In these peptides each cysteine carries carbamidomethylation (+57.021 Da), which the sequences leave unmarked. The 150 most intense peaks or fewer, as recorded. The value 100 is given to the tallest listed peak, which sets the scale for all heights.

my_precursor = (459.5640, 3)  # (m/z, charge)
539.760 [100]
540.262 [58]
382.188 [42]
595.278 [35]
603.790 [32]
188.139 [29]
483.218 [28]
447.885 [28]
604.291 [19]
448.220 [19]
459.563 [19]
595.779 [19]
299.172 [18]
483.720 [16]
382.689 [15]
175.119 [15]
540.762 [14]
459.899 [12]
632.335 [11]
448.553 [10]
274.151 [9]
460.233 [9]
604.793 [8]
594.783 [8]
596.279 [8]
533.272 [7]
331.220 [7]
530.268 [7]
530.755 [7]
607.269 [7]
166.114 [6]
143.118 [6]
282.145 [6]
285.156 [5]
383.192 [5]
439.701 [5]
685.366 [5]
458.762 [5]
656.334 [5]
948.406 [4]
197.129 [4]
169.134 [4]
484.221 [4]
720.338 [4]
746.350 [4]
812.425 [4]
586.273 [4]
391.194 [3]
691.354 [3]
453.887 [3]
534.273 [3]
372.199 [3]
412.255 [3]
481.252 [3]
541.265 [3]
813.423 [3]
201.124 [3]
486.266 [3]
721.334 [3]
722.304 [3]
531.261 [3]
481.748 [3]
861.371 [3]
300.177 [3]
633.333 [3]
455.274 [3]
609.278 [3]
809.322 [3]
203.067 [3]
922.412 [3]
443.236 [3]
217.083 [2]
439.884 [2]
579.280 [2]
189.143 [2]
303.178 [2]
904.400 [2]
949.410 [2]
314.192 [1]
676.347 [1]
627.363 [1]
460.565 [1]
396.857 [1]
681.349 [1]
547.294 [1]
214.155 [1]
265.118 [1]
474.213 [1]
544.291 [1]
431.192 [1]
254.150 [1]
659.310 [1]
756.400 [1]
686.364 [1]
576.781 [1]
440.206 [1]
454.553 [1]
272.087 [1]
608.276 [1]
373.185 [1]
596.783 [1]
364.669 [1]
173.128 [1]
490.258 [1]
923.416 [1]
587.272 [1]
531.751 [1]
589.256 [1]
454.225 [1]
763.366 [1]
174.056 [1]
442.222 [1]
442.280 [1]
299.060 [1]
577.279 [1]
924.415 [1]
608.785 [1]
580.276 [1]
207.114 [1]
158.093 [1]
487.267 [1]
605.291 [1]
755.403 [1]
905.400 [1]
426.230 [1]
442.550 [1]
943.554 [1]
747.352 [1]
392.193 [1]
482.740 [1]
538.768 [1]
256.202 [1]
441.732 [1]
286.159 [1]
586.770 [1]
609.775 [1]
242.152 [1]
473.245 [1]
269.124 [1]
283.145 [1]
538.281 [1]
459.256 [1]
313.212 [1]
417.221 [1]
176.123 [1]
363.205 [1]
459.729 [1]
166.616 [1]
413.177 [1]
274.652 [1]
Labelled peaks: y1 (175.119); y2 (331.220); y2^2+ (166.114); y4 (547.294); y4^2+ (274.151); y6 (763.366); y6^2+ (382.188); y7^2+ (439.701); y8^2+ (483.218); y9^2+ (539.760); y10^2+ (603.790); b2 (299.172); b3 (412.255); y1-NH3 (158.093); y2-H2O (313.212); y2-NH3 (314.192); y3-NH3 (443.236); y4-NH3 (530.268); y5-NH3 (659.310); y6-NH3 (746.350); y6-H2O^2+ (373.185); y7-NH3 (861.371); y7-NH3^2+ (431.192); y8-NH3 (948.406); y8-H2O^2+ (474.213); y9-H2O^2+ (530.755); y10-H2O^2+ (594.783); y10-NH3^2+ (595.278); b2-NH3 (282.145); a1 (143.118); parent-NH3^3+ (453.887); parent^3+ (459.563); int(LS-CO) (173.128); int(LS) (201.124); int(SD) (203.067); int(QL-CO) (214.155); int(SE) (217.083); int(QL) (242.152); y2^2+ 13C (166.616); y1 13C (176.123); y4^2+ 13C (274.652); b2-NH3 13C (283.145); b2 13C (300.177); y6^2+ 13C (382.689); y6^2+ 13C2 (383.192); y7^2+ 13C (440.206); parent-NH3^3+ 13C (454.225); parent^3+ 13C (459.899); parent^3+ 13C2 (460.233); parent^3+ 13C3 (460.565); y8^2+ 13C (483.720); y8^2+ 13C2 (484.221); y9-H2O^2+ 13C (531.261); y9^2+ 13C (540.262); y9^2+ 13C2 (540.762); y9^2+ 13C3 (541.265); y10-NH3^2+ 13C (595.779); y10-NH3^2+ 13C2 (596.279); y10-NH3^2+ 13C3 (596.783); y10^2+ 13C (604.291); y10^2+ 13C2 (604.793); y10^2+ 13C3 (605.291); y6-NH3 13C (747.352); y8-NH3 13C (949.410)
Assignment: (ac)-KQLSDSESERR
Posterior probability: 95%
Mods: acetylation on the N-terminus
Monoisotopic mass: 1375.6692 Da
Matched intensity: 70%
Bonds covered: 8 of 10
Order not fixed by the main ion series: S6-E7, S8-E9

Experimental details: The sample originates from Homo sapiens. Sample conditions: run type: fraction series; strain: Jurkat; material: cell lysate; extract: ubiquitinated peptides (COFRADIC enrichment); method: Q Exactive. Proteolytic enzyme: trypsin. These are HCD spectra.